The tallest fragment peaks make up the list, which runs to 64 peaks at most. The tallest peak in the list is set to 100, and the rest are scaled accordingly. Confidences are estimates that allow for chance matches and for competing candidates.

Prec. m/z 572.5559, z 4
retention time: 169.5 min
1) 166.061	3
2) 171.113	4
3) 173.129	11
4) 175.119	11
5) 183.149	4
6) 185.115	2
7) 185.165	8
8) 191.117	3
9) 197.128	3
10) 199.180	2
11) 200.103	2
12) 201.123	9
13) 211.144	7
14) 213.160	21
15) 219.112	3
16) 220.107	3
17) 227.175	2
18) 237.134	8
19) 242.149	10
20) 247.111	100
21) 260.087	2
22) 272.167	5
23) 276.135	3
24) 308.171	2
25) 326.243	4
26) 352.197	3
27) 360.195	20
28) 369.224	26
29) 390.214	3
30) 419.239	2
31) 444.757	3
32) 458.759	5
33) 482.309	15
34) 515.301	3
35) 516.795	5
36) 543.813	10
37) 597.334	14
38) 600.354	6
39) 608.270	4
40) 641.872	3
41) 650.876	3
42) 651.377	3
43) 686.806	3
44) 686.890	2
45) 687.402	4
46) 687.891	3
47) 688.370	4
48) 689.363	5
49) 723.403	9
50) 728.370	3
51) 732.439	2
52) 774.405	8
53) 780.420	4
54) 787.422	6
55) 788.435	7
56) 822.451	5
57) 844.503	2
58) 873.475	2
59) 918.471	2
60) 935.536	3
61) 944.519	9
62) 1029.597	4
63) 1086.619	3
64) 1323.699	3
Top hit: VHAQRPNLIGLTSGDMDLPPR (0.99)
Mods: none; Elemental formula: C98H163N31O30S; Calculated monoisotopic mass: 2286.1903 Da; Precursor error: +1.8 ppm; Organism: Homo sapiens; Neutral mass: 2286.194 Da; Order not shown by the fragments: V1-H2, Q4-L8, S13-D15
What each peak is:
369.224 y3
482.309 y4
597.334 y5
175.119 y1
543.813 b10²⁺
237.134 b2
600.354 b11²⁺
458.759 b8²⁺
780.420 b15²⁺
1029.597 b9
641.872 b12-H2O²⁺
515.301 b9²⁺
352.197 y3-NH3
651.377 b12²⁺ isotope
728.370 y6
650.876 b12²⁺
1086.619 b10
308.171 b3
185.115 y3²⁺
260.087 internal-SGD

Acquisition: The sample was taken from Homo sapiens. Sample details: strain: LoVo. The protease here was trypsin. These are HCD spectra.